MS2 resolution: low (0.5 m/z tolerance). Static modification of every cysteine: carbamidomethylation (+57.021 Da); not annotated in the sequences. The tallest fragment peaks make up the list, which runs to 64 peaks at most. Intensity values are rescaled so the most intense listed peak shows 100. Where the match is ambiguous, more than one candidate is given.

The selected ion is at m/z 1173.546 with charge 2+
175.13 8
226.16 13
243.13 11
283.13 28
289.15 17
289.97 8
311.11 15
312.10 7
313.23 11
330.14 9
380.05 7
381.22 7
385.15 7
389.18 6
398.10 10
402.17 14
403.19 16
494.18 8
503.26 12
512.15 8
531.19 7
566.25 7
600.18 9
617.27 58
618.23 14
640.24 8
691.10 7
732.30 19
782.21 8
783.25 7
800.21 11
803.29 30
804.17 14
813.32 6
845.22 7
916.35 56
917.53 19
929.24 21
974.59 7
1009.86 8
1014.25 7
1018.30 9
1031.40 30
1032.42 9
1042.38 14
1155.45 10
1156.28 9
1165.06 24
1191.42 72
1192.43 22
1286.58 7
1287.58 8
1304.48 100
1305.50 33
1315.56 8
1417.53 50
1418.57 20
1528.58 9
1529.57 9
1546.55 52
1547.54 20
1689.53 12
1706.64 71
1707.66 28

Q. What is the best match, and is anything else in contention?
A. FYSNKCEILCDIADNTLGGR (confident, 99%)

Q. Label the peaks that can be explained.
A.
| m/z | ion |
|---|---|
| 1304.48 | y12 |
| 1191.42 | y11 |
| 1706.64 | y15 |
| 617.27 | y6 |
| 916.35 | y9 |
| 1546.55 | y14 |
| 1417.53 | y13 |
| 1305.50 | y12 13C |
| 1031.40 | y10 |
| 803.29 | y8 |
| 283.13 | a2 |
| 1707.66 | y15 13C |
| 1192.43 | y11 13C |
| 929.24 | b7 |
| 1418.57 | y13 13C |
| 1547.54 | y14 13C |
| 917.53 | y9 13C |
| 732.30 | y7 |
| 289.15 | y3 |
| 311.11 | b2 |
| 1042.38 | b8 |
| 618.23 | y6 13C |
| 804.17 | y8 13C |
| 402.17 | y4 |
| 503.26 | y5 |
| 800.21 | b6 |
| 1155.45 | b9 |
| 398.10 | b3 |
| 1528.58 | y14-H2O |
| 1018.30 | y18²⁺ |
| 1032.42 | y10 13C |
| 600.18 | y6-NH3 |
| 1156.28 | b9 13C |
| 640.24 | b5 |
| 494.18 | b4-H2O |
| 512.15 | b4 |
| 782.21 | b6-H2O |
| 175.13 | y1 |
| 1315.56 | b10 |
| 385.15 | y4-NH3 |
| 1286.58 | y12-H2O |
| 380.05 | b3-H2O |

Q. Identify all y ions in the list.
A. y1, y3, y4, y5, y6, y7, y8, y9, y10, y11, y12, y13, y14, y15 and y18.

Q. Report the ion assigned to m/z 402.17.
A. At m/z 402.17 the ion is y4, which denotes the last 4 residues (LGGR), charge 1+.

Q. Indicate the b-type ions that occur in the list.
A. b2, b3, b4, b5, b6, b7, b8, b9 and b10.

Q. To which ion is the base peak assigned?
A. m/z 1304.48 is assigned as y12, that is, the last 12 residues (LCDIADNTLGGR), charge 1+.